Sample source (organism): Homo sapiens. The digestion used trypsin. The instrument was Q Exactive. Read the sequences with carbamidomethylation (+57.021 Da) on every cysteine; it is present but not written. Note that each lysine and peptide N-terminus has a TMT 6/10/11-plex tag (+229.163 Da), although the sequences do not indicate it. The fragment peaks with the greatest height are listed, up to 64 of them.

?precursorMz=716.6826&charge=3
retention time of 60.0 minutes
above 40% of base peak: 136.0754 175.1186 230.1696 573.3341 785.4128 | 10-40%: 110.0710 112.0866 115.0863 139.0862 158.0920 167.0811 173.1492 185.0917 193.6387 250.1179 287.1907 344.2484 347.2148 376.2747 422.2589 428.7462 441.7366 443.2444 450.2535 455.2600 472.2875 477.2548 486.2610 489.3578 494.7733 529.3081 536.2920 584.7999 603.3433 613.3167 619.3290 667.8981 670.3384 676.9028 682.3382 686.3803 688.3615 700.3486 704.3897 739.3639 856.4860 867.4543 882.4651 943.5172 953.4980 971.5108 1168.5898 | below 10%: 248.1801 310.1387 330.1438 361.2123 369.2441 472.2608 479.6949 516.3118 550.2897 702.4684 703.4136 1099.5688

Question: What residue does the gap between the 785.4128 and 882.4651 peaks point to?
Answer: The interval measures 97.0523 and matches proline (P), residue mass 97.0528.

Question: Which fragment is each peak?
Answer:
mz,ion
175.1186,y1+
472.2875,y4+
573.3341,y5+
688.3615,y6+
785.4128,y7+
882.4651,y8+
441.7366,y8++
193.6387,b1++
361.2123,b4++
971.5108,b6+
486.2610,b6++
1099.5688,b7+
550.2897,b7++
158.0920,y1-NH3+
455.2600,y4-NH3+
516.3118,b2-NH3+
603.3433,b3-NH3+
703.4136,b4-H2O+
704.3897,b4-NH3+
867.4543,b5-NH3+
953.4980,b6-H2O+
477.2548,b6-H2O++
1168.5898,b8-H3PO4+
584.7999,b8-H3PO4++
739.3639,b11-H3PO4++
943.5172,a6+
167.0811,int(PS-H2O)
185.0917,int(PS)
310.1387,int(PPD)
112.0866,R-NH3 immonium
136.0754,Y immonium
230.1696,intact tag

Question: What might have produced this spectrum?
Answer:
1. RFSTYSQS(+79.97)PPDTPSLR 99%

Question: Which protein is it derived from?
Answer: Rho family-interacting cell polarization regulator 1 (RIPOR1, Q6ZS17), residues 344 to 359.

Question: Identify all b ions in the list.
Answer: b1, b4, b6 and b7.